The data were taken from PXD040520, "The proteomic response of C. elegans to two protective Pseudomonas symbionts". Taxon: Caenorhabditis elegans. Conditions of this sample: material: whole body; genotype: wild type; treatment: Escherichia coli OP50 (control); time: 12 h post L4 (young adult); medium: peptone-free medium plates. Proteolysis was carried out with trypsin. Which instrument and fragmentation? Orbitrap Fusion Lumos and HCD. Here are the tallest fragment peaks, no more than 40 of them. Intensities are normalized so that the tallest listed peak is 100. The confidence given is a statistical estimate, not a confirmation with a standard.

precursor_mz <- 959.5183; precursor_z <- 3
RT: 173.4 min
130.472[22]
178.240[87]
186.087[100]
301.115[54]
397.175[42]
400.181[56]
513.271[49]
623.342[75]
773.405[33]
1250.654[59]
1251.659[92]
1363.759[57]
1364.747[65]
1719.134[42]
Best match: NADVLIFNNALSQIITNADLLTDFLK, probability 90%
Modified residues: none
Chemical formula: C130H210N32O41
Monoisotopic mass: 2875.5331 Da
Precursor error: -0.0 ppm
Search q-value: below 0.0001
Species: Caenorhabditis elegans
Order not fixed by the main ion series: N1-A2, I6-F7, N8-I14, T16-L21, T22-K26
Identified fragments: 186.087 b2; 301.115 b3; 400.181 b4; 513.271 b5; 623.342 y5; 773.405 b7; 1250.654 y11; 1363.759 y12